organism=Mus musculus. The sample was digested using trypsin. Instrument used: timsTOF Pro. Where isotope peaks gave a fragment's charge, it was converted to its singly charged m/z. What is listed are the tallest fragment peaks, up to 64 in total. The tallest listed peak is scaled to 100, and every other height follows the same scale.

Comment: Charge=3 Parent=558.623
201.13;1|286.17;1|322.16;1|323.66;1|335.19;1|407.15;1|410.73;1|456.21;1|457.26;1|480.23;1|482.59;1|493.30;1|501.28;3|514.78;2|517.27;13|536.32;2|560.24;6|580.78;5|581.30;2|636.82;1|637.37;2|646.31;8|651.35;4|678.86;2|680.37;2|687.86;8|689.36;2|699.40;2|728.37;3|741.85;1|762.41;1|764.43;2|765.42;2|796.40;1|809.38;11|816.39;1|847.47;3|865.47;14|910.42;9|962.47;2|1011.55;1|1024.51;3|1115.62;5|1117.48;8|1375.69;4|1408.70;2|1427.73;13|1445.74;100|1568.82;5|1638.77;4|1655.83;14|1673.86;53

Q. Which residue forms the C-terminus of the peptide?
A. It is arginine (R).

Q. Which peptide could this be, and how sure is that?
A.
  DIAK(+86.04)HLTYENVER: 0.90

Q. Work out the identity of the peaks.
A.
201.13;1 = a2|286.17;1 = none|322.16;1 = none|323.66;1 = y5^2|335.19;1 = none|407.15;1 = none|410.73;1 = none|456.21;1 = none|457.26;1 = none|480.23;1 = none|482.59;1 = y11^3|493.30;1 = none|501.28;3 = none|514.78;2 = b8^2|517.27;13 = y4|536.32;2 = internal IAK(+86.04)H|560.24;6 = none|580.78;5 = y9^2|581.30;2 = none|636.82;1 = none|637.37;2 = none|646.31;8 = y5|651.35;4 = b5|678.86;2 = y10-18^2|680.37;2 = none|687.86;8 = y10^2|689.36;2 = none|699.40;2 = none|728.37;3 = none|741.85;1 = b12-17^2|762.41;1 = none|764.43;2 = b6|765.42;2 = none|796.40;1 = none|809.38;11 = y6|816.39;1 = none|847.47;3 = b7-18|865.47;14 = b7|910.42;9 = y7|962.47;2 = none|1011.55;1 = none|1024.51;3 = none|1115.62;5 = none|1117.48;8 = none|1375.69;4 = none|1408.70;2 = none|1427.73;13 = y11-18|1445.74;100 = y11|1568.82;5 = none|1638.77;4 = none|1655.83;14 = none|1673.86;53 = precursor